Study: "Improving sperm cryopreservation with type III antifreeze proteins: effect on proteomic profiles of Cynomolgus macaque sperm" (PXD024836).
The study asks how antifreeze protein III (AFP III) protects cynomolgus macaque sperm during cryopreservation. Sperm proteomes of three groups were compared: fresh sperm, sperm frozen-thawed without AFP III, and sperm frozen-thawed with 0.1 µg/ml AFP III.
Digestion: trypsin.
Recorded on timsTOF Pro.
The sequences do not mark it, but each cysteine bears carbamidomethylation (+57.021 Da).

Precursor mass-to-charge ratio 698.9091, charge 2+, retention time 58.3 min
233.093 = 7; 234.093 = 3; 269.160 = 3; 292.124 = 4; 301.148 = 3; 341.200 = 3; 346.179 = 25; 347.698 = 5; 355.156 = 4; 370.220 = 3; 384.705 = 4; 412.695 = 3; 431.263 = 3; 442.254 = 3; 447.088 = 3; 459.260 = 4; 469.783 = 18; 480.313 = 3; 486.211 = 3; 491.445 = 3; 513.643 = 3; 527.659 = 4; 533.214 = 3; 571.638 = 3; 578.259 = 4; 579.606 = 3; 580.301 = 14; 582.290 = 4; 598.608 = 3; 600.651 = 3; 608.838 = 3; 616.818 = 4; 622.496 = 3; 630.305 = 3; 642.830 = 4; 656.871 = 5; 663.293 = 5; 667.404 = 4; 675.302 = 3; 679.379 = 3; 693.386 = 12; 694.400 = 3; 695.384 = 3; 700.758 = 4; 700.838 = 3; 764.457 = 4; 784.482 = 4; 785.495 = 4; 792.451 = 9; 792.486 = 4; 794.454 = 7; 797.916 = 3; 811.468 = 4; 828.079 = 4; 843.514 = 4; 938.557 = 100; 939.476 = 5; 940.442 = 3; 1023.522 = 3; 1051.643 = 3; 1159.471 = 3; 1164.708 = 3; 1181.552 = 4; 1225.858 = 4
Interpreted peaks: {"233.093": "b(2)", "346.179": "b(3)", "431.263": "a(4)", "459.260": "b(4)", "469.783": "y(9)²⁺", "580.301": "internal PGPSLQ", "784.482": "y(7)", "938.557": "y(9)", "1051.643": "y(10)"}
Leading candidate: TMLIPGPSLQIVK (high)
Modified residues: none | Calculated monoisotopic mass: 1395.8160 Da | Share of listed intensity explained: 46% | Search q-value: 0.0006 | Stretches of unproven order: T1-M2, P5-G6, P7-K13